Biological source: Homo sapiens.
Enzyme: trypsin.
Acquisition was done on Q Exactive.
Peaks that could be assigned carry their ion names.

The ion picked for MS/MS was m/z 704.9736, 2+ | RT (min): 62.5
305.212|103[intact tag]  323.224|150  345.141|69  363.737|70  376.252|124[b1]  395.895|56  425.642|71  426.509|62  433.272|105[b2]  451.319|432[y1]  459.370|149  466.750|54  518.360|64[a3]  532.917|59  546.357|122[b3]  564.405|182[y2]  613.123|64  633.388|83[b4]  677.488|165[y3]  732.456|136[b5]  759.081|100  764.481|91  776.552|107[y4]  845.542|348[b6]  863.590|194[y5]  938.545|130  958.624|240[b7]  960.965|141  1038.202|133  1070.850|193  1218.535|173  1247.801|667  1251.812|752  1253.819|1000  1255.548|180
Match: [TMTpro]-AGLSVLLK[TMTpro]
ID confidence: almost certain, 99%
Not ruled out: none
Modifications: a TMTpro tag on the N-terminus and a TMTpro tag on K8; Chemical formula: C53[13C]14H119N11[15N]4O16; Monoisotopic mass: 1407.9310 Da; Intensity explained: 36%; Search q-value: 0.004; Protein match: GPI-anchor transamidase component PIGT (PIGT, Q969N2); Position in protein: 199-206; Species: Homo sapiens; Neutral mass: 1407.933 Da